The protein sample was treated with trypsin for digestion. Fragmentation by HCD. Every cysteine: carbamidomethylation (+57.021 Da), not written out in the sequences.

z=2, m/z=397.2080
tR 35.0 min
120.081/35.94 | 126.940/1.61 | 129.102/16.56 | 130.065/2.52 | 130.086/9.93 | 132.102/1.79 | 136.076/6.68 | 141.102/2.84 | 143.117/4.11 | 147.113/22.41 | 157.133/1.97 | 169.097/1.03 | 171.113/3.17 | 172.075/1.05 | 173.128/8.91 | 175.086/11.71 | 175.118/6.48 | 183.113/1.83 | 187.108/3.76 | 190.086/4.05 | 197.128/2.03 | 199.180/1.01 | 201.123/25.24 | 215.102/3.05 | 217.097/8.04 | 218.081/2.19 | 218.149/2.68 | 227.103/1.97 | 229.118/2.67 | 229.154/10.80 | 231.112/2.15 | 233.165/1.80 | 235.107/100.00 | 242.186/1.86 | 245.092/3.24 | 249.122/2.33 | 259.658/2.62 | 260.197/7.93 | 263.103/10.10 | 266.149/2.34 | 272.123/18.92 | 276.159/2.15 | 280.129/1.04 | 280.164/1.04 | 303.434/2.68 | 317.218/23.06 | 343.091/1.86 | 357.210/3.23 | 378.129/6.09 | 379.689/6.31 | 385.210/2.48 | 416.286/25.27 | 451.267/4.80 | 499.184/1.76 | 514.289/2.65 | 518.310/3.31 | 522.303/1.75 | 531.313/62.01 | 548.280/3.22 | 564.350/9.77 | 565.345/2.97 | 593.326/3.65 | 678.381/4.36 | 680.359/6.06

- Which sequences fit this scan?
  1) DFDVGLK (99%)

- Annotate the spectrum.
  120.081 is imm F, 129.102 is y1-H2O, 130.086 is y1-NH3, 143.117 is internal-GL-CO, 147.113 is y1, 171.113 is internal-GL, 187.108 is internal-DV-CO, 215.102 is internal-DV, 235.107 is a2, 242.186 is y2-H2O, 245.092 is b2-H2O, 260.197 is y2, 263.103 is b2, 272.123 is internal-DVG, 317.218 is y3, 378.129 is b3, 385.210 is internal-DVGL, 416.286 is y4, 514.289 is y5-NH3, 531.313 is y5, 678.381 is y6

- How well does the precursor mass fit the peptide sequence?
  m/z calculated: 397.2082. Resulting error: -0.4 ppm.

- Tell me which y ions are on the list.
  y1, y2, y3, y4, y5 and y6.

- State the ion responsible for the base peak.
  m/z 235.107, ion a2, the first 2 residues (DF), charge 1+, minus CO.

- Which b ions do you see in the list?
  b2 and b3.